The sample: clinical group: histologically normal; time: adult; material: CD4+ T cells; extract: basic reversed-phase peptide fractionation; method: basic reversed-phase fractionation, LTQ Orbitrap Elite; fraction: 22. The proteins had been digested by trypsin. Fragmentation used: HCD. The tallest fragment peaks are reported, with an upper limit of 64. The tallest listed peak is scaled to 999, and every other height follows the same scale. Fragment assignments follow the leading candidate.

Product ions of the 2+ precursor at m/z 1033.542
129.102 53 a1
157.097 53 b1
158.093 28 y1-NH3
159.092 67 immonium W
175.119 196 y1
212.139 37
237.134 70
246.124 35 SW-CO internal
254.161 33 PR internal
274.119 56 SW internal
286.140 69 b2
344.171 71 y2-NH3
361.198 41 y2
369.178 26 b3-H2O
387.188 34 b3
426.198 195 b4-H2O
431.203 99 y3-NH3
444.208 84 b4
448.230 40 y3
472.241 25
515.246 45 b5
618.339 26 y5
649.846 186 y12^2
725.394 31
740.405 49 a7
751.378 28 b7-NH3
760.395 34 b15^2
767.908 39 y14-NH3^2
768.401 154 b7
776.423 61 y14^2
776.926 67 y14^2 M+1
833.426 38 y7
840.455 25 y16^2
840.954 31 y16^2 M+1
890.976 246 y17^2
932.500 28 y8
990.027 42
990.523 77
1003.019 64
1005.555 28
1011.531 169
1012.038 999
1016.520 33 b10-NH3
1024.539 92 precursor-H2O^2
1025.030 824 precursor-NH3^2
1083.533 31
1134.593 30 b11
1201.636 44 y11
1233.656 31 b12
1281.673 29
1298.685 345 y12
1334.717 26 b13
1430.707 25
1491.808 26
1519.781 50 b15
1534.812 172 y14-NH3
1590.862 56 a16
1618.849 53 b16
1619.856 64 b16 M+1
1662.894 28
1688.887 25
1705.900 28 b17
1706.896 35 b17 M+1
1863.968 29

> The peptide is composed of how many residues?
The peptide has 19 residues.

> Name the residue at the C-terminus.
Residue: arginine (R).

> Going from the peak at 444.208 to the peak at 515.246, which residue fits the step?
Between the peaks lies a gap of 71.038, matching alanine (A), for which the residue mass is 71.037.

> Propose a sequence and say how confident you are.
[+43.0058]-LETGAPRPPATVTNAVSWR
Confidence in the match: 99%